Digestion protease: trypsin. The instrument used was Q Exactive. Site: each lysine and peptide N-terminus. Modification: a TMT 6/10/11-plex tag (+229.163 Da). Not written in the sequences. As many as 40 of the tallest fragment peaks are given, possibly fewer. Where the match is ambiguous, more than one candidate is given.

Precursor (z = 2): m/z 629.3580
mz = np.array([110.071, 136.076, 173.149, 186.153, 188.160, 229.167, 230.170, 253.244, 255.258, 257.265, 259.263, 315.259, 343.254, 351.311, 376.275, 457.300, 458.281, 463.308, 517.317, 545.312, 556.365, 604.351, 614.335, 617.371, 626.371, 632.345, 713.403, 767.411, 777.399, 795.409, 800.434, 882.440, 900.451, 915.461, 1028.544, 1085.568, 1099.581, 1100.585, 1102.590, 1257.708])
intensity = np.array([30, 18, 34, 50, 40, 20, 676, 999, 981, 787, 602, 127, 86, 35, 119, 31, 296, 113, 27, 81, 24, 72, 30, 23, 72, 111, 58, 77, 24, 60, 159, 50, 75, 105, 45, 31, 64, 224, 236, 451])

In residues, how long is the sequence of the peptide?
Number of residues: 7.

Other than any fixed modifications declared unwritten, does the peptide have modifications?
No, none to report.

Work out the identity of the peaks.
  376.275 y1 +K
  463.308 y2 +S
  626.371 y3 +Y
  713.403 y4 +S
  800.434 y5 +S
  915.461 y6 +D
  343.254 b1 +L
  458.281 b2 +D
  545.312 b3 +S
  632.345 b4 +S
  795.409 b5 +Y
  882.440 b6 +S
  614.335 b4-18
  777.399 b5-18
  315.259 a1
  517.317 a3
  604.351 a4
  767.411 a5
  1257.708 precursor
  136.076 imm(Y)
  230.170 whole tag

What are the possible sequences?
  LDSSYSK (confidence 0.99)

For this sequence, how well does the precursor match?
That is an error of -0.3 ppm, since the calculated m/z is 629.3582.